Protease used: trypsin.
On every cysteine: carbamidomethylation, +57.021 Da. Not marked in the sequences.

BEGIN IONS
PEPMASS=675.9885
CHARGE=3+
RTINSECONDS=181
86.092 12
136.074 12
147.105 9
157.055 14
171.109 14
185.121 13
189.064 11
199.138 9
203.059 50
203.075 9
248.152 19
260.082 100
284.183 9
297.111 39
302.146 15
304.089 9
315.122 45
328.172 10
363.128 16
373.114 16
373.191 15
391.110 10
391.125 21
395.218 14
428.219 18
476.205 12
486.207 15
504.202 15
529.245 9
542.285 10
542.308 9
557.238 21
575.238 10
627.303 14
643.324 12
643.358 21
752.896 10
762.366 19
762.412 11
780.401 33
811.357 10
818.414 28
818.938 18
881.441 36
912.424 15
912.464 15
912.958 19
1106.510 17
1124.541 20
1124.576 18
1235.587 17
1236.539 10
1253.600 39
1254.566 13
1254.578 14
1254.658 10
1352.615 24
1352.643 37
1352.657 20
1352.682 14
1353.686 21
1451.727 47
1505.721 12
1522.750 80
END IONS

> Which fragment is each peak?
542.308 (y4); 780.401 (y6); 881.441 (y7); 1124.541 (y9); 1253.600 (y10); 627.303 (y10^2+); 1352.643 (y11); 1451.727 (y12); 1522.750 (y13); 818.414 (y14^2+); 912.464 (y16^2+); 391.125 (b4); 504.202 (b5); 575.238 (b6); 1106.510 (y9-H2O); 1235.587 (y10-H2O); 1236.539 (y10-NH3); 1505.721 (y13-NH3); 373.114 (b4-H2O); 486.207 (b5-H2O); 557.238 (b6-H2O); 373.191 (int(GMLA)); 912.958 (y16^2+ M+1)

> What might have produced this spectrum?
SDGMLAVVENETHTFFTK [99%]